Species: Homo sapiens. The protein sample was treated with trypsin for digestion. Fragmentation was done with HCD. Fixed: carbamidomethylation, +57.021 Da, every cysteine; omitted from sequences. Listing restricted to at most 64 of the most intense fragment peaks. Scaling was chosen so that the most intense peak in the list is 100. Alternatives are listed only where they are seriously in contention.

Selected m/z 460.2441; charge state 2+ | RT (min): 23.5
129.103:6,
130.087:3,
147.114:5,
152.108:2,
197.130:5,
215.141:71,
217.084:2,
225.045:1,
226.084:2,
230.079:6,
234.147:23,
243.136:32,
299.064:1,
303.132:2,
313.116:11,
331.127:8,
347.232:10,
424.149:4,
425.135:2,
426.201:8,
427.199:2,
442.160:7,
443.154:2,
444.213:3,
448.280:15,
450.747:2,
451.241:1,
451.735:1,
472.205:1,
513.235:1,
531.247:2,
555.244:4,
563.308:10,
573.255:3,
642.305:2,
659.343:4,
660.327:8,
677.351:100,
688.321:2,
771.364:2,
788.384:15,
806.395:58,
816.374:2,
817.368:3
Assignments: 147.114 (y1 +K), 234.147 (y2 +S), 347.232 (y3 +I), 448.280 (y4 +T), 563.308 (y5 +D), 677.351 (y6 +N), 806.395 (y7 +E), 243.136 (b2 +LE), 472.205 (b4 +ND), 573.255 (b5 +T), 129.103 (y1-18), 130.087 (y1-17), 659.343 (y6-18), 660.327 (y6-17), 788.384 (y7-18), 555.244 (b5-18), 215.141 (a2), 444.213 (a4), 451.241 (precursor-18(2+)), 451.735 (precursor-17(2+)), 217.084 (internal-DT), 230.079 (internal-ND), 313.116 (internal-NDT-18), 331.127 (internal-NDT)
Leading candidate: LENDTISK - 99%
Modified residues: none; Monoisotopic mass: 918.4658 Da; Bonds covered: 7 of 7; Species: Homo sapiens; Observed mass: 918.474 Da; Order not shown by the fragments: none